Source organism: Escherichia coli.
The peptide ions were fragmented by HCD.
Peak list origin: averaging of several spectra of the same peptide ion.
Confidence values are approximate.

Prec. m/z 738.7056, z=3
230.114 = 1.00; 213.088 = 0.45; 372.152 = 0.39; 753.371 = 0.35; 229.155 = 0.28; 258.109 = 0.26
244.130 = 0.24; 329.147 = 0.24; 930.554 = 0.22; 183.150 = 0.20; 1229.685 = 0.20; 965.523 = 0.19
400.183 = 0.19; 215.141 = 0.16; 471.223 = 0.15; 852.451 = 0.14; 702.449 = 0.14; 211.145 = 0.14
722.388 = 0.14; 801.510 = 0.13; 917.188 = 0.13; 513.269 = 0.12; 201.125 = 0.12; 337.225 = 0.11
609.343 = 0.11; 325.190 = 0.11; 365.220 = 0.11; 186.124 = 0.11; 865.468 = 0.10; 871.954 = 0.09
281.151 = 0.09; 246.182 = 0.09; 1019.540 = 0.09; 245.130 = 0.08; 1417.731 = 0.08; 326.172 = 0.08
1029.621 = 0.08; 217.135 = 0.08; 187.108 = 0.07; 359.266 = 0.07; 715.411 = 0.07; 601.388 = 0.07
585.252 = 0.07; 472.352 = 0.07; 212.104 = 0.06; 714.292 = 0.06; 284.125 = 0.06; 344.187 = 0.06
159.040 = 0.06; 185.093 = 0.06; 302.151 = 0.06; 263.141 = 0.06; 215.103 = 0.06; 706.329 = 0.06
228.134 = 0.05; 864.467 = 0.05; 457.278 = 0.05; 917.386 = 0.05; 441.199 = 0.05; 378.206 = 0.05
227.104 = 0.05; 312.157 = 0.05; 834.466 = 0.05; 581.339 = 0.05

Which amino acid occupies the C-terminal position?
K (lysine).

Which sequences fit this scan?
D(+43.99)VNVPDIGSDEVEVTEILVK
Reliability: 0.99

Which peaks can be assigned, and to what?
246.18 -> y(2), 359.27 -> y(3), 472.35 -> y(4), 601.39 -> y(5), 702.45 -> y(6), 801.51 -> y(7), 930.55 -> y(8), 1029.62 -> y(9), 1417.73 -> y(13), 871.95 -> y(16)++, 229.16 -> y(2)-NH3, 1019.54 -> y(19)-NH3++

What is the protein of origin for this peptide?
Dihydrolipoyllysine-residue acetyltransferase component of pyruvate dehydrogenase complex (aceF, P06959), residues 107 to 126.

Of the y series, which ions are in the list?
y2, y3, y4, y5, y6, y7, y8, y9, y13 and y16.

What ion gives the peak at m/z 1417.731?
The annotation at m/z 1417.731 is y(13), which stands for the last 13 residues (GSDEVEVTEILVK), charge 1+.